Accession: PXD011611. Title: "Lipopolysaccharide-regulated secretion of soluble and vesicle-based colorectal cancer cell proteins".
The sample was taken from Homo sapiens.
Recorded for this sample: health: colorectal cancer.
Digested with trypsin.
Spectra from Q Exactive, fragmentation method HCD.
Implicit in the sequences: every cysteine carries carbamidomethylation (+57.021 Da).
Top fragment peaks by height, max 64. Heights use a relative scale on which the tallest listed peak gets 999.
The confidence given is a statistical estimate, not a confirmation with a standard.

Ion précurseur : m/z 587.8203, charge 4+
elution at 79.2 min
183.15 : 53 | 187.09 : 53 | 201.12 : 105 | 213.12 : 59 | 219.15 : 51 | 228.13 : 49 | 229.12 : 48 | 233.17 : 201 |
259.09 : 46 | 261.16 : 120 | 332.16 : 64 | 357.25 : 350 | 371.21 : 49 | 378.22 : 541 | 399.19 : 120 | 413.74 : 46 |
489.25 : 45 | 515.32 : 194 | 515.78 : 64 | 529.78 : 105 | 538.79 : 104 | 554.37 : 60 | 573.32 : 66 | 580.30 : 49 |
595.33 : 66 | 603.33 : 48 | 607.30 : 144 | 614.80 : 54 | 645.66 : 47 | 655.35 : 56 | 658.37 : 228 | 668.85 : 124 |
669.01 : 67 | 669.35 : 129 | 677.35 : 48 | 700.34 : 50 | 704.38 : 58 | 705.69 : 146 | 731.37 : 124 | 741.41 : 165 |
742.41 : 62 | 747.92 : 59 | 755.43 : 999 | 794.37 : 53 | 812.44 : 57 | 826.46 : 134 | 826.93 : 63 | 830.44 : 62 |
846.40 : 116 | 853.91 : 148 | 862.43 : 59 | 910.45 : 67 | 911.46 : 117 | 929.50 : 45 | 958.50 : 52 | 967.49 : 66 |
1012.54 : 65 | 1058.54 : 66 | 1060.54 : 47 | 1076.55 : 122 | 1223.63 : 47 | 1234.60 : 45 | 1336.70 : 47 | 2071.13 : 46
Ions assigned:
ion	m/z
y_3 +PLK	357.25
y_5 +SA	515.32
y_6 +E[Methyl]	658.37
y_7 +P	755.43
y_7++	378.22
y_8 +A	826.46
y_8++	413.74
y_9 +W	1012.54
y_10++ +F	580.30
b_7	830.44
b_8 +V	929.50
b_9 +F	1076.55
b_9++	538.79
b_10++ +I	595.33
b_11 +F	1336.70
b_11++	668.85
b_4-H2O++	228.13
b_9-H2O	1058.54
b_9-H2O++	529.78
int(DL-CO)	201.12
int(DL)	229.12
int(FI-CO)	233.17
int(FI)	261.16
int(APE[Methyl]S)	399.19
b_11++ isotope	669.35
Candidate peptides: {"ESKKEDLVFIFWAPE[Methyl]SAPLK": "90%"}
Modifications: methylation on E15; Matched intensity: 60%; Bond coverage: 10 of 19; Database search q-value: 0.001; Precursor neutral mass: 2347.252 Da